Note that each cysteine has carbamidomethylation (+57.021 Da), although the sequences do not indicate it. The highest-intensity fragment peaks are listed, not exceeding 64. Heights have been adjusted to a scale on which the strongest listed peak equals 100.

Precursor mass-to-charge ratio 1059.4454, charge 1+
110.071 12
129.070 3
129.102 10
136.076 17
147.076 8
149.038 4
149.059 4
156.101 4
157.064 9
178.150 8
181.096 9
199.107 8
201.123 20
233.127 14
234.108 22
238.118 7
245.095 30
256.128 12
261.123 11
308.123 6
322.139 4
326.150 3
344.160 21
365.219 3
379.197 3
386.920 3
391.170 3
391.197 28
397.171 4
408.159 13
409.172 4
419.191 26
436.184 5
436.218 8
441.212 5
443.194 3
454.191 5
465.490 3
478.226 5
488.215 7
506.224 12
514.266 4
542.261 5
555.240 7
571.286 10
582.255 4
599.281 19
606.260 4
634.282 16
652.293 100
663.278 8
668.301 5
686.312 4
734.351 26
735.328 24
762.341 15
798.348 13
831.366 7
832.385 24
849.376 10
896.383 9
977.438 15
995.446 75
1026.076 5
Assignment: YPM[+15.9949]PTGYSQ
Confidence: 99%
Other possibilities: none close
Modifications: oxidation on M3
Molecular formula: C47H66N10O16S
Monoisotopic mass: 1058.4379 Da
Cleavages seen: 8 of 8
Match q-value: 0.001
Source protein: Probable ATP-dependent RNA helicase DDX5 (DDX5, P17844)
Protein's organism: Homo sapiens
What each peak is: {"652.293": "y6", "995.446": "parent-CH4SO", "419.191": "int(PTGY)", "735.328": "y7-CH4SO", "832.385": "y8-CH4SO", "234.108": "y2", "344.160": "b3-CH4SO", "599.281": "b6-CH4SO", "136.076": "imm. Y", "634.282": "y6-H2O", "762.341": "b7-CH4SO", "233.127": "a2", "408.159": "b3", "506.224": "int(PTGYS)", "256.128": "int(PTG)", "261.123": "b2", "849.376": "b8-CH4SO", "896.383": "y8", "663.278": "b6", "147.076": "y1", "555.240": "y5", "238.118": "int(PTG-H2O)", "308.123": "int(GYS)", "441.212": "b4-CH4SO", "542.261": "b5-CH4SO", "436.184": "y4-H2O", "454.191": "y4", "322.139": "int(TGY)", "397.171": "y3", "606.260": "b5", "409.172": "int(TGYS)", "443.194": "int(PM[+15.9949]PT)"}

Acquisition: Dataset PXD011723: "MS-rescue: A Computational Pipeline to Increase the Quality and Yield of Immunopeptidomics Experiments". In terms of species, the sample is from Homo sapiens. No enzymatic digestion preceded the measurement of these peptides. Spectra were acquired on Orbitrap Fusion Lumos.